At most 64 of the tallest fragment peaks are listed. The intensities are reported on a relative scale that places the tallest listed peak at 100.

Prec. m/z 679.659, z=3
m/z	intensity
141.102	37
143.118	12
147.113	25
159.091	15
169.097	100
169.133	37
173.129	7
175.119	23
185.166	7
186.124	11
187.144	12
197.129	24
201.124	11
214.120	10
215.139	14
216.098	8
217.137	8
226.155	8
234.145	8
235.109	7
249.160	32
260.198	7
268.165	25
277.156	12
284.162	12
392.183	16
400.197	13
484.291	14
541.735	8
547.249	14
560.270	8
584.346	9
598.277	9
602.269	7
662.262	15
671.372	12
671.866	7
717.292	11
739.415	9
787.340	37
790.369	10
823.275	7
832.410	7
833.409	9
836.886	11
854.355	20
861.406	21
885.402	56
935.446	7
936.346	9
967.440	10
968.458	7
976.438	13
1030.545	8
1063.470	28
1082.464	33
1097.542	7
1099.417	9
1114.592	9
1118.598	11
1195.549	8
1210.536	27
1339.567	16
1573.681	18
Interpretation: PAVPVSFEFSDAKDENER
Confidence: 99%
Close rivals: -
Modified residues: none
Chemical formula: C89H133N23O32
Calculated monoisotopic mass: 2035.9487 Da
Share of listed intensity explained: 52%
Organism: Homo sapiens
Termini: one end was not made by the enzyme
Order not fixed by the main ion series: P1-A2, S6-F7, K13-D14, E15-E17
Annotated peaks: 141.10 -> a2, 169.10 -> b2, 169.13 -> internal-VP-CO, 175.12 -> y1, 197.13 -> internal-VP, 235.11 -> internal-SF, 268.17 -> b3, 284.16 -> internal-PVS, 400.20 -> y3-H2O, 547.25 -> y4, 560.27 -> internal-PVSFE, 787.34 -> y13^2, 790.37 -> y6, 836.89 -> y14^2, 861.41 -> y7, 885.40 -> y15^2, 976.44 -> y8, 1063.47 -> y9, 1210.54 -> y10, 1339.57 -> y11, 1573.68 -> y13

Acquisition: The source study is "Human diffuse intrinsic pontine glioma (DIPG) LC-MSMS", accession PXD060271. The sample under study is from Homo sapiens. The sample: material: cells; extract: anti-Flag immunoprecipitation. The proteins underwent trypsin digestion. Acquisition: HCD on Q Exactive HF.